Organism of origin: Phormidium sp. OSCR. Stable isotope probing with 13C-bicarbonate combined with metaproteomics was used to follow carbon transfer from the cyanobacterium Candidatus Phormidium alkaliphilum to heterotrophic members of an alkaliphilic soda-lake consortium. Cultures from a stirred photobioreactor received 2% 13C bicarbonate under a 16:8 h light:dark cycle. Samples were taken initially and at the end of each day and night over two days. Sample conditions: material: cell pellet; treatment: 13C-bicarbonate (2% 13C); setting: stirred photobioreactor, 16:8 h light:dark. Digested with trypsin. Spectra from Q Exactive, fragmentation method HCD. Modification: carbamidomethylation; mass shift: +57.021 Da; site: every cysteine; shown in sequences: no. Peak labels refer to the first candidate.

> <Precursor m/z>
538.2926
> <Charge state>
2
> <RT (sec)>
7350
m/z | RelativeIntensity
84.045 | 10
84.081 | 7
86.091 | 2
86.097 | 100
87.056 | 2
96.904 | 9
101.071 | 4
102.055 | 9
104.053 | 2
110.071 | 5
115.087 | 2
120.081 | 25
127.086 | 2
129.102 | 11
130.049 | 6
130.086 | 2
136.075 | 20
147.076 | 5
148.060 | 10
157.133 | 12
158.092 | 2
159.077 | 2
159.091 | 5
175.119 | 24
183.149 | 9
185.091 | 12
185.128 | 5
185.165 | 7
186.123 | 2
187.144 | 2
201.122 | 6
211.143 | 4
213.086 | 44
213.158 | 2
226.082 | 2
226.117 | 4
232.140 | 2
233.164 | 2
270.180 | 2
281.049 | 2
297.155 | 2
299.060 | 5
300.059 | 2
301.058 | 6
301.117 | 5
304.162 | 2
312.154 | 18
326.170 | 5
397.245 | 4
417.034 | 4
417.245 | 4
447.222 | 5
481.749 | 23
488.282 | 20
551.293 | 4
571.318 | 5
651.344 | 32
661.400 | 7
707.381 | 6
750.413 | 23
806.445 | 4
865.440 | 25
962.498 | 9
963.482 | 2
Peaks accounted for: 175.119: y1 +R, 304.162: y2 +E, 417.245: y3 +L, 488.282: y4 +A, 651.344: y5 +Y, 750.413: y6 +V, 865.440: y7 +D, 962.498: y8 +P, 481.749: y8^2+, 211.143: b2 +IP, 326.170: b3 +D, 158.092: y1-NH3, 183.149: a2, 157.133: internal AL-CO, 185.091: internal PD-CO, 185.128: internal AL, 213.086: internal PD, 312.154: internal PDV, 84.045: immonium E-H2O, 86.097: immonium L/I, 102.055: immonium E, 136.075: immonium Y
Suggested sequence: IPDVYALER
Confidence in the match: 0.99
Alternatives: -
Modifications: none; Calculated monoisotopic mass: 1074.5710 Da; Explained intensity: 68%; Bonds covered: 8 of 8; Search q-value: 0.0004